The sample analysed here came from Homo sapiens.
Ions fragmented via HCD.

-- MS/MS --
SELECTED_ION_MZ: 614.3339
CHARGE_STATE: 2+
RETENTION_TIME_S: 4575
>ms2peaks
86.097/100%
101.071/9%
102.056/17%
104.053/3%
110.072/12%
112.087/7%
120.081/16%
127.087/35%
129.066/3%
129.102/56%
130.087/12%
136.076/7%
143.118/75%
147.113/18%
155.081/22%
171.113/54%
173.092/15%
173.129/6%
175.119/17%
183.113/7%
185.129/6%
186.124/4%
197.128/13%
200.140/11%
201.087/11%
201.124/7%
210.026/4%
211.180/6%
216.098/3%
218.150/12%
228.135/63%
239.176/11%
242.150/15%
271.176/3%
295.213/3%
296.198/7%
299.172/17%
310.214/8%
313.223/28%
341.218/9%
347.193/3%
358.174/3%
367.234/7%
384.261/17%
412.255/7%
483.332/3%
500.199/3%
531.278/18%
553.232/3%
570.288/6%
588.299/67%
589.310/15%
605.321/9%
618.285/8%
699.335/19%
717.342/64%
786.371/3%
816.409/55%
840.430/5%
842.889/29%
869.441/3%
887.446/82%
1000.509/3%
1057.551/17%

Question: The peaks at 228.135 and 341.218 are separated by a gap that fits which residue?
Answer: The spacing comes out at 113.083. That corresponds to leucine or isoleucine (L/I), residue mass 113.084.

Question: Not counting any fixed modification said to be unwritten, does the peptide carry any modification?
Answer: No, none to report.

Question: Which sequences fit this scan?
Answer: GLGLAVEGPSEAK
Conf.: 0.99

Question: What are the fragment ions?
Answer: 86.10 (L/I immonium) | 102.06 (E immonium) | 127.09 (int GP-CO) | 129.10 (y1-H2O) | 130.09 (y1-NH3) | 143.12 (a2) | 147.11 (y1) | 155.08 (int GP) | 171.11 (b2) | 173.09 (int EA-CO) | 185.13 (int LA) | 200.14 (a3) | 201.09 (int EA) | 201.12 (y2-NH3) | 218.15 (y2) | 228.14 (b3) | 242.15 (int GLA) | 313.22 (a4) | 341.22 (b4) | 347.19 (y3) | 384.26 (a5) | 412.26 (b5) | 531.28 (y5) | 570.29 (y6-H2O) | 588.30 (y6) | 699.34 (y7-H2O) | 717.34 (y7) | 816.41 (y8) | 869.44 (y9-H2O) | 887.45 (y9) | 1057.55 (y11)

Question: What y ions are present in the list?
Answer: y1, y2, y3, y5, y6, y7, y8, y9 and y11.

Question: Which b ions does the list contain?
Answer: b2, b3, b4 and b5.